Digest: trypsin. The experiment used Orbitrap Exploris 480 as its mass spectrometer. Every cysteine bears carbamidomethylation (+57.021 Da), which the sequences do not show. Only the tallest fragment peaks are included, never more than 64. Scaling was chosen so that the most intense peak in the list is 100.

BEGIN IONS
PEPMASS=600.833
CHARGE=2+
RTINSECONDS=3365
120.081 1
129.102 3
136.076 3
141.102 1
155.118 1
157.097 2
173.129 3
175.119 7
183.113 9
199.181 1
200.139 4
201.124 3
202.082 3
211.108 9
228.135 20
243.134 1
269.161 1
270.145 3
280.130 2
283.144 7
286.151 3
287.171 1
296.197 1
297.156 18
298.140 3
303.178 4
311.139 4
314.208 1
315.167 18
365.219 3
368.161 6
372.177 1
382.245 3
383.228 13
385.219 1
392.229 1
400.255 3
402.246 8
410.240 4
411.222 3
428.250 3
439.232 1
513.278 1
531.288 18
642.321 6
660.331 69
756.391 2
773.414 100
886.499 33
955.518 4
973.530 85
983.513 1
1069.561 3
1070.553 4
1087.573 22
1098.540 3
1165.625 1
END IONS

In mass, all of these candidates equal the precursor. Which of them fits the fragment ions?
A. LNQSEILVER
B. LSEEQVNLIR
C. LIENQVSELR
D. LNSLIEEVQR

Option D, LNSLIEEVQR. Count of matched b and y ions: 4 for A, 3 for B, 2 for C and 12 for D.

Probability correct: 99%
Interpreted peaks: int. SL-CO 173.13, y1 175.12, int. SL-H2O 183.11, a2 200.14, int. SL 201.12, int. NS 202.08, b2-NH3 211.11, b2 228.14, int. IE 243.13, y2-NH3 286.15, a3 287.17, int. SLI-H2O 296.20, b3-H2O 297.16, b3-NH3 298.14, y2 303.18, int. SLI 314.21, b3 315.17, int. IEE 372.18, y3-NH3 385.22, a4 400.26, y3 402.25, b4-H2O 410.24, b4-NH3 411.22, b4 428.25, y4-H2O 513.28, y4 531.29, y5-H2O 642.32, y5 660.33, y6-NH3 756.39, y6 773.41, y7 886.50, y8-H2O 955.52, y8 973.53, y9-H2O 1069.56, y9-NH3 1070.55, y9 1087.57